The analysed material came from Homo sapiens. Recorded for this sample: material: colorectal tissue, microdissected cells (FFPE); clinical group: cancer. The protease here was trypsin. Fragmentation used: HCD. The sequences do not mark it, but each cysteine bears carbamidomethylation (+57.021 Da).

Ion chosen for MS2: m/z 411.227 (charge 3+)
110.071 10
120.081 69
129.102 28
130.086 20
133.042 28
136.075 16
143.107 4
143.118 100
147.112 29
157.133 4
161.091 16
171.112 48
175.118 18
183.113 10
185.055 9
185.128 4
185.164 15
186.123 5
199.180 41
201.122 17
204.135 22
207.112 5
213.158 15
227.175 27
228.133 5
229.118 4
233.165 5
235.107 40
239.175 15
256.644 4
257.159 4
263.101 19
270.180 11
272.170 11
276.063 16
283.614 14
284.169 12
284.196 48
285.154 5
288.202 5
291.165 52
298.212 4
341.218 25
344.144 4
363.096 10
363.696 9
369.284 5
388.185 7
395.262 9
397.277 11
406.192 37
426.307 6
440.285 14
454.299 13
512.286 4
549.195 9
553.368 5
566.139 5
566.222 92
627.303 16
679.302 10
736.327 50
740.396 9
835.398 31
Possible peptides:
1. AVLLVGLCDSGK	near certain
Matched intensity: 65%; From protein: Signal recognition particle receptor subunit beta (SRPRB, Q9Y5M8); Neutral mass: 1230.659 Da
Annotation: a2+ 143.118 | y5+ 566.222 | y3+ 291.165 | y7+ 736.327 | b3+ 284.196 | b2+ 171.112 | internal-LL-CO 199.180 | y4+ 406.192 | y8+ 835.398 | y1+ 147.112 | imm. C(cam) 133.042 | y1-H2O+ 129.102 | internal-LL 227.175 | y2+ 204.135 | y1-NH3+ 130.086 | internal-CD 276.063 | internal-VL 213.158 | internal-VL-CO 185.164 | y5++ 283.614 | b4+ 397.277 | internal-LVG 270.180 | internal-CDS 363.096 | y6+ 679.302 | y5-NH3+ 549.195 | y4-H2O+ 388.185 | y2-H2O+ 186.123 | a4+ 369.284 | b6+ 553.368